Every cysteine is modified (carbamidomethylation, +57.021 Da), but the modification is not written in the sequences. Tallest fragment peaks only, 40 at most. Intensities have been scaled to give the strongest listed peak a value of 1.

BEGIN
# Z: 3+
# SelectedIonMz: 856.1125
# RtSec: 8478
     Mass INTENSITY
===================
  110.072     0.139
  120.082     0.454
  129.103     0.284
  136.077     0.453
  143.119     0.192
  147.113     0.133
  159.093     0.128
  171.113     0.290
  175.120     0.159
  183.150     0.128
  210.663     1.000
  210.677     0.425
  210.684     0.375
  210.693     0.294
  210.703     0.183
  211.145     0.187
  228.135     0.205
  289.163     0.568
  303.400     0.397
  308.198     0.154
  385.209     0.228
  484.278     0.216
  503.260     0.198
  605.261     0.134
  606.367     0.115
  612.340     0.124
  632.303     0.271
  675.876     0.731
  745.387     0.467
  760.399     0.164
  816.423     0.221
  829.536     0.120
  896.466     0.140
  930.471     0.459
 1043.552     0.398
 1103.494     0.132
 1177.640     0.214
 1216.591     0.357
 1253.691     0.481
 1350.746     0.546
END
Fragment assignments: y1 = 175.120; y2 = 289.163; y4 = 503.260; y5 = 632.303; y6 = 745.387; y7 = 816.423; y8 = 930.471; y9 = 1043.552; y11 = 1253.691; y12 = 1350.746; y12++ = 675.876; b2 = 171.113; b4 = 385.209; b5 = 484.278; b6 = 612.340; b11 = 1216.591; a2 = 143.119; internal-LP-CO = 183.150; internal-LP = 211.145; internal-VQ = 228.135; internal-LPP = 308.198; internal-PPILNA = 606.367; imm(F) = 120.082
Proposed peptide: AVVDVQFDDNLPPILNALEVDNR (99%)
Modified residues: none
Molecular formula: C113H180N30O38
Calculated monoisotopic mass: 2565.3075 Da
Mass error: +3.2 ppm
Matched intensity: 60%
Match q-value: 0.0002
Measured neutral mass: 2565.316 Da
Order not shown by the fragments: A1-V2, V3-D4, F7-L11, P13-I14, V20-D21

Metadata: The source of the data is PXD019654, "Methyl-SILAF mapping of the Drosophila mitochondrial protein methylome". Sample species: Drosophila melanogaster. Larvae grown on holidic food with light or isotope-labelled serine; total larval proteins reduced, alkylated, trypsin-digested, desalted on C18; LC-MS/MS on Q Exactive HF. Proteins were proteolysed with trypsin. Which fragmentation method? HCD.